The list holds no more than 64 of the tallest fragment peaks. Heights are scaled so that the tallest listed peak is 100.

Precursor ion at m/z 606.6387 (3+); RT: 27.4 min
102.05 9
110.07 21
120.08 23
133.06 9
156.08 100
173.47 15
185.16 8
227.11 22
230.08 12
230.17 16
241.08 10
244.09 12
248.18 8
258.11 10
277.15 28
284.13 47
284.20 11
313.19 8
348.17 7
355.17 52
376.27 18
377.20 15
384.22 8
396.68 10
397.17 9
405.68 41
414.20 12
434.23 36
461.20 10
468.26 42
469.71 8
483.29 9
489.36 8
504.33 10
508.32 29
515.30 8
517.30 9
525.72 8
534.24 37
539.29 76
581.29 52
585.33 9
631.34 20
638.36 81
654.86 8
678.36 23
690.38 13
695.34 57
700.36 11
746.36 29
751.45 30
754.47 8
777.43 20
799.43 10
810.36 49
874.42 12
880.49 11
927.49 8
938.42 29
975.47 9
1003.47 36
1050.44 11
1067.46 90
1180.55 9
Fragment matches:
* 102.05 = imm E
* 110.07 = imm H
* 120.08 = imm F
* 156.08 = y1
* 227.11 = y2
* 230.08 = ND internal
* 230.17 = tag ion
* 244.09 = DQ internal
* 258.11 = QE internal
* 284.13 = y3
* 284.20 = IVA internal
* 313.19 = ALAG internal
* 355.17 = y4
* 377.20 = b1
* 434.23 = b2
* 468.26 = y5
* 517.30 = b3-CH4SO
* 539.29 = y6
* 581.29 = b3
* 631.34 = b4-CH4SO
* 638.36 = y7
* 695.34 = b4
* 746.36 = b5-CH4SO
* 751.45 = y8
* 810.36 = b5
* 874.42 = b6-CH4SO
* 880.49 = y9
* 938.42 = b6
* 1003.47 = b7-CH4SO
* 1050.44 = b7-NH3
* 1067.46 = b7
* 1180.55 = b8
Putative peptide: [+229.1629]-M[+15.9949]GFNDQEIVALAGAH
Conf.: almost certain, 99%
PTMs: a TMT 6/10/11-plex tag on the N-terminus and oxidation on M1
Calculated mass: 1816.8981 Da
Intensity explained: 71%
Bond coverage: 14 of 14
From protein: Peroxidase (CTHT_0054130, G0SBM7)
Residues: 225-239
Cleavage: one end was not made by the enzyme

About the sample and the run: Species sampled: Thermochaetoides thermophila. Sample conditions: strain: CGMCC 3.17990; material: mycelium; medium: CCM medium; time: 3 days growth; temperature: 30, 50 and 55 °C mixed in one TMT set; fraction: 11. Enzymatic digestion was performed using trypsin. Acquired on Q Exactive Plus with HCD.